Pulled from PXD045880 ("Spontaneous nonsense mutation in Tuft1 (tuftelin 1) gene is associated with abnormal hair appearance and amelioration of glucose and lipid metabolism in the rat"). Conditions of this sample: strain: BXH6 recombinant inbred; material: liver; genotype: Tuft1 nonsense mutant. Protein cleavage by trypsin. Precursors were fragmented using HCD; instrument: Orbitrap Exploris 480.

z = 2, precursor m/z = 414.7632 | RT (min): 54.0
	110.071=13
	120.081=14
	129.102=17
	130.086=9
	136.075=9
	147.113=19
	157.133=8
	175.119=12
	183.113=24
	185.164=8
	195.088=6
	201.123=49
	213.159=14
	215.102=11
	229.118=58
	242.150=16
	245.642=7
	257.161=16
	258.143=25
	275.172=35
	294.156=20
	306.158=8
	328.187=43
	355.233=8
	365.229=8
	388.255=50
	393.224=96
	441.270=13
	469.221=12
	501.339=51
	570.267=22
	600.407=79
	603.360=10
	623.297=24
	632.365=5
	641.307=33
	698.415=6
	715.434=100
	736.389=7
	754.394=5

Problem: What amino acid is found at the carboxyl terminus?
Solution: It is lysine (K).

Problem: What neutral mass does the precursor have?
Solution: (m/z − 1.00728) × 2 = 827.512 Da.

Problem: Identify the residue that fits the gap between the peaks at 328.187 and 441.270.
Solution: The difference is 113.083, which corresponds to leucine or isoleucine (L/I), residue mass 113.084.

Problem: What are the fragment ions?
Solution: y(1) = 147.113, y(2) = 275.172, y(3) = 388.255, y(4) = 501.339, y(5) = 600.407, y(6) = 715.434, b(2) = 229.118, b(3) = 328.187, b(4) = 441.270, y(1)-H2O = 129.102, y(1)-NH3 = 130.086, y(2)-H2O = 257.161, y(2)-NH3 = 258.143, a(2) = 201.123, int. VL-CO = 185.164, int. VL = 213.159, int. DV = 215.102, int. LQ = 242.150, int. LLQ = 355.233

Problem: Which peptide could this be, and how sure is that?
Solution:
1. LDVLLQK [high, 99%]
Probably mixed in: HGVVPLATYMR, charge 3, m/z 415.23; its peaks: y(1) = 175.119, b(2) = 195.088, b(3) = 294.156, y(2) = 306.158, b(4) = 393.224, y(3) = 469.221, y(4) = 570.267, b(6) = 603.360, y(5) = 641.307, y(6) = 754.394